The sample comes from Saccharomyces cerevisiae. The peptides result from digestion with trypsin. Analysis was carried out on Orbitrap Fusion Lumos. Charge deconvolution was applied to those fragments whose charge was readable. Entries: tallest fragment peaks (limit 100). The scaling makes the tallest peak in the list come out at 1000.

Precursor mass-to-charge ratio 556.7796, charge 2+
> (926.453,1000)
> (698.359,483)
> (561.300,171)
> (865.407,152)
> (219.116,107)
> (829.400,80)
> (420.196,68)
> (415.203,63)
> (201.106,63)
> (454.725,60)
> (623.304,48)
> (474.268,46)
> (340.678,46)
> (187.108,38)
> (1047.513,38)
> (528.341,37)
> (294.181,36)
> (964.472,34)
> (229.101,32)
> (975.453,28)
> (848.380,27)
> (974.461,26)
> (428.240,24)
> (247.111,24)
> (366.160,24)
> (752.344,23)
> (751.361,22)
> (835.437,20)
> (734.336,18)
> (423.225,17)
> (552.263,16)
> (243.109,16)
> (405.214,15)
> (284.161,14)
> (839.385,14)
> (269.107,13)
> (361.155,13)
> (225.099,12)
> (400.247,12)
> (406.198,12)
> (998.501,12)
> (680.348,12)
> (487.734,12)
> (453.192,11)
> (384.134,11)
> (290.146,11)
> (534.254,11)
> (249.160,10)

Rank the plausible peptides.
SVPMHSAIDR
P(correct): 0.99

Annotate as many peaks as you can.
ion	m/z
y2	290.146
y4	474.268
y5	561.300
y6	698.359
y7	829.400
y8	926.453
b2	187.108
b3	284.161
b4	415.203
b5	552.263
y6-18	680.348
y6-18(2+)	340.678
y7-18(2+)	406.198
y8-18(2+)	454.725
b5-18	534.254
internal PM-28	201.106
internal HS	225.099
internal PM	229.101
internal MH	269.107
internal PMH	366.160
internal PMHS	453.192

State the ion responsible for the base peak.
The m/z 926.453 peak is y8, meaning the last 8 residues (PMHSAIDR), charge 1+.

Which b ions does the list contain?
b2, b3, b4 and b5.

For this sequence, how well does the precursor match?
Calculated m/z 556.7795 implies an error of +0.2 ppm.